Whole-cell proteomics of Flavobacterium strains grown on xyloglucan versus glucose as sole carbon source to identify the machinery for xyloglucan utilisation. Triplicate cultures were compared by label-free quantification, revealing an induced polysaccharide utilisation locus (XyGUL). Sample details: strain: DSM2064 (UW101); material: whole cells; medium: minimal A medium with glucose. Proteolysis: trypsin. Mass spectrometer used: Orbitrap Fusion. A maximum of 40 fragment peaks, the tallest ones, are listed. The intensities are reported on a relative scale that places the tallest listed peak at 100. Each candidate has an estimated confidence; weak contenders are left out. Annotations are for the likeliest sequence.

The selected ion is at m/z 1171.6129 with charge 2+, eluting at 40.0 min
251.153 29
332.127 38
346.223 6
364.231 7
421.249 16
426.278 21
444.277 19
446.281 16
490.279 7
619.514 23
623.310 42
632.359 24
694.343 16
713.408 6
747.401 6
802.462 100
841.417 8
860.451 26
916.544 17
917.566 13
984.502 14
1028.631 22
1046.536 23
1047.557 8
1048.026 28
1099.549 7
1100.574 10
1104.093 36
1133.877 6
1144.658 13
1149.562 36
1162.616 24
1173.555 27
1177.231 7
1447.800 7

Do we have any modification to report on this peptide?
No reportable modification.

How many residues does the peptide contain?
Residues: 22.

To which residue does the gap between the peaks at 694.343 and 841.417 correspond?
The spacing comes out at 147.074. That corresponds to phenylalanine (F), residue mass 147.068.

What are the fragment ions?
444.277,y4
632.359,y6
802.462,y8
1028.631,y10
860.451,y16^2
1046.536,y20^2
251.153,b2
364.231,b3
421.249,b4
623.310,b6
694.343,b7
841.417,b8
1048.026,b20^2
426.278,y4-18
346.223,b3-18
490.279,b5-18
1162.616,precursor-18^2

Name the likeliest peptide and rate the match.
HLLGSDAFQETDIIGISTPVTK
How sure: secure, 99%